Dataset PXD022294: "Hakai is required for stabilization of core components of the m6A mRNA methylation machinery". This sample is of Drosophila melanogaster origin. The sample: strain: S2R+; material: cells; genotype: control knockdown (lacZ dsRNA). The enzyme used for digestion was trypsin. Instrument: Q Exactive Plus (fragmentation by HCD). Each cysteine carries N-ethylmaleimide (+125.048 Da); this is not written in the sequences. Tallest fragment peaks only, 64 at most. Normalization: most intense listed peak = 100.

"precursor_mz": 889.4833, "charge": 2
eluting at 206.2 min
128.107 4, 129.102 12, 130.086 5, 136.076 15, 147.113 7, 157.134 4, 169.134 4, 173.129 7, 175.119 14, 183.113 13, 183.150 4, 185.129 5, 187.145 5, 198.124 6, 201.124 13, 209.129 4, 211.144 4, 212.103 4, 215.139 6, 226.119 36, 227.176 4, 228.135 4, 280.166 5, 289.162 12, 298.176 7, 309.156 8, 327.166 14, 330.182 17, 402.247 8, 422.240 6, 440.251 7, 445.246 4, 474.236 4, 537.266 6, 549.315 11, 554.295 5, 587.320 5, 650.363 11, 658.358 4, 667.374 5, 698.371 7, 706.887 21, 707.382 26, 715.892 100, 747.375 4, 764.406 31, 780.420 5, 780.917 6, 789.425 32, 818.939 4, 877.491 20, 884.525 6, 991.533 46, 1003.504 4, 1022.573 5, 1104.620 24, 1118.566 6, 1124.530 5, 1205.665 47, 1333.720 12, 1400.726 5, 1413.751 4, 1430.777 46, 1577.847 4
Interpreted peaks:
- a2, 173.129
- y1, 175.119
- b2-H2O, 183.113
- internal-TL-CO, 187.145
- internal-PQ-CO, 198.124
- b2, 201.124
- internal-TL, 215.139
- internal-PQ, 226.119
- internal-LN, 228.135
- y2, 289.162
- internal-PQT-H2O, 309.156
- internal-PQT, 327.166
- b3-H2O, 330.182
- y3, 402.247
- internal-PQTL, 440.251
- b4, 445.246
- internal-TFPQ, 474.236
- y4, 549.315
- internal-PQTLN, 554.295
- y5, 650.363
- y11-H2O++, 658.358
- internal-PQTLNL, 667.374
- y12-H2O++, 706.887
- y12-NH3++, 707.382
- y12++, 715.892
- y6-NH3, 747.375
- y6, 764.406
- y13-H2O++, 780.420
- y13-NH3++, 780.917
- y13++, 789.425
- y7, 877.491
- y8, 991.533
- y9, 1104.620
- y10, 1205.665
- y11, 1333.720
- y12-NH3, 1413.751
- y12, 1430.777
- y13, 1577.847
Peptide: VTFPQTLNLNTFINR (firm)
PTMs: none | Formula: C81H128N22O23 | Monoisotopic mass: 1776.9523 Da | Error: -0.1 ppm | Bond coverage: 13 of 14 | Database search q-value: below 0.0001 | Source protein: Ubiquitin carboxyl-terminal hydrolase 47 (Usp47, Q24574) | Observed mass: 1776.952 Da | Order taken from the database: V1-T2